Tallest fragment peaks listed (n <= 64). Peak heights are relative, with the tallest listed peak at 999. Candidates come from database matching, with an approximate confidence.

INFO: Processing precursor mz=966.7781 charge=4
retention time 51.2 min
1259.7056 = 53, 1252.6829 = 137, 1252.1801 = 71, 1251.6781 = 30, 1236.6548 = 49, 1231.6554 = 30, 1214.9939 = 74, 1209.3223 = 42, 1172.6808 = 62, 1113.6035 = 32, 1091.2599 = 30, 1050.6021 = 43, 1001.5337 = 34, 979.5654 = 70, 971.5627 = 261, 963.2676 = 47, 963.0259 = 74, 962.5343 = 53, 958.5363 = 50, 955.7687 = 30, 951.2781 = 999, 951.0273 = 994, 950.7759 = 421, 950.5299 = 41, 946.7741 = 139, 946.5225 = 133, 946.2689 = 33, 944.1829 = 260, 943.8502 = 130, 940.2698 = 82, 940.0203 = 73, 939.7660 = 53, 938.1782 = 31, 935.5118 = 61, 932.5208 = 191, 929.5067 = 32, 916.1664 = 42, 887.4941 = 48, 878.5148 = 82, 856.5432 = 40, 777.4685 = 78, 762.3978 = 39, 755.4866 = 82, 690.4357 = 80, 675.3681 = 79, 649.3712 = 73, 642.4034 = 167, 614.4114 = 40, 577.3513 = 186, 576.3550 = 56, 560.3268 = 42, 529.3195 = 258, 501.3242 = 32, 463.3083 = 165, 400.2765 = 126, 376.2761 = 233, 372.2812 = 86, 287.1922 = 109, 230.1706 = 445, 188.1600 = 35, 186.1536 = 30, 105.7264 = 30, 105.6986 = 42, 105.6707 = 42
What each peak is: y1 +K[+229.1629] = 376.2761, y2 +S = 463.3083, y3 +N = 577.3513, y4 +L = 690.4357, y5 +S = 777.4685, y6 +T = 878.5148, y7 +T = 979.5654, y8 +A = 1050.6021, y10 +NS = 1251.6781, y15^2+ = 932.5208, y21^2+ = 1252.1801, y23^3+ +SR = 916.1664, b1 +[+229.1629]-G = 287.1922, b2 +L = 400.2765, b3 +E = 529.3195, b4 +I = 642.4034, b5 +L = 755.4866, b6 +T = 856.5432, b7 +D = 971.5627, y3-17 = 560.3268, a2 = 372.2812, a3 = 501.3242, a4 = 614.4114, precursor-64^4+ = 950.7759, cleaved tag = 230.1706, precursor-64^4+ iso1 = 951.0273, precursor-64^4+ iso2 = 951.2781, y21^2+ iso1 = 1252.6829
Potential peptides: {"[+229.1629]-GLEILTDM[+15.9949]SRPVQLSDRETLLNSATTSLNSK[+229.1629]": "99%"}
Modified residues: a TMT 6/10/11-plex tag on the N-terminus, oxidation on M8 and a TMT 6/10/11-plex tag on K31 | Molecular formula: C158[13C]8H285N43[15N]2O57S | Protein's organism: Mus musculus | Observed mass: 3863.083 Da

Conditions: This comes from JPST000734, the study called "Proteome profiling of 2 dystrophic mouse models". The sample material stems from Mus musculus. Conditions of this sample: strain: C57BL/6 background; material: tibialis anterior muscle; health: mixed: healthy and Duchenne muscular dystrophy models; time: 80 weeks of age; multiplexed genotypes: wild type, mdx, mdx52 (3 mice each); fraction: IEF fraction 61. The protease used was trypsin. Data were collected with HCD fragmentation on Q Exactive.